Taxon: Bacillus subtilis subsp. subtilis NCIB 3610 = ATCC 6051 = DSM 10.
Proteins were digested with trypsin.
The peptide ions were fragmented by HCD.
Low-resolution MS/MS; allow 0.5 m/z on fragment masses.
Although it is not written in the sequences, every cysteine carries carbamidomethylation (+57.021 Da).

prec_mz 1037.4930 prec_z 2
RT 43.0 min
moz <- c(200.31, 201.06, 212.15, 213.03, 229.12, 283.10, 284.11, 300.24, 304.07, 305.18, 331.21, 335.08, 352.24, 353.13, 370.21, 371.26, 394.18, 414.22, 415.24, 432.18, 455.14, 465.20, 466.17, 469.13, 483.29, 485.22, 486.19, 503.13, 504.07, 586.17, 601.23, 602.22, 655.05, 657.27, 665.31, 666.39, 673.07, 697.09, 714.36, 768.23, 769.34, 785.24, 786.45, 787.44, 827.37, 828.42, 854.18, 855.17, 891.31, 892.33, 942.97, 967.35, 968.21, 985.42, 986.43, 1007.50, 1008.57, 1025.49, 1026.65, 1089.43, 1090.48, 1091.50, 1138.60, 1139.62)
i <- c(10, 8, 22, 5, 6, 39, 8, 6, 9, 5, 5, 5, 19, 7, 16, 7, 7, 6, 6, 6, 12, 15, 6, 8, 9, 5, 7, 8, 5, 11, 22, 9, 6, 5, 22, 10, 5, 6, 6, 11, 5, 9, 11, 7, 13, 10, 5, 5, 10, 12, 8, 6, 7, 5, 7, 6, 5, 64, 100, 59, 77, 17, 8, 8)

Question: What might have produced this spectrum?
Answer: AQMGDPNASIPTPEPVFM[+15.9949]R
Chance of being right: 0.99

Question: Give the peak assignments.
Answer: [(1089.43, "y9"), (665.31, "y5"), (370.21, "b4-H2O"), (786.45, "y14++"), (768.23, "b8-NH3"), (666.39, "y5 M+1"), (891.31, "y7"), (785.24, "b8"), (304.07, "y2-H2O"), (503.13, "b5"), (469.13, "y3"), (486.19, "b5-NH3"), (714.36, "b7"), (967.35, "b10-H2O"), (485.22, "b5-H2O"), (769.34, "b8-NH3 M+1"), (331.21, "b3"), (985.42, "b10")]

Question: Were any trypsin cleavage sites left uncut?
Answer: No missed sites.

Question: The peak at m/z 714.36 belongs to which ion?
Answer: Ion b7 is the peak at m/z 714.36: the first 7 residues (AQMGDPN), charge 1+.

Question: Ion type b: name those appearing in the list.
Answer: b3, b5, b7, b8 and b10.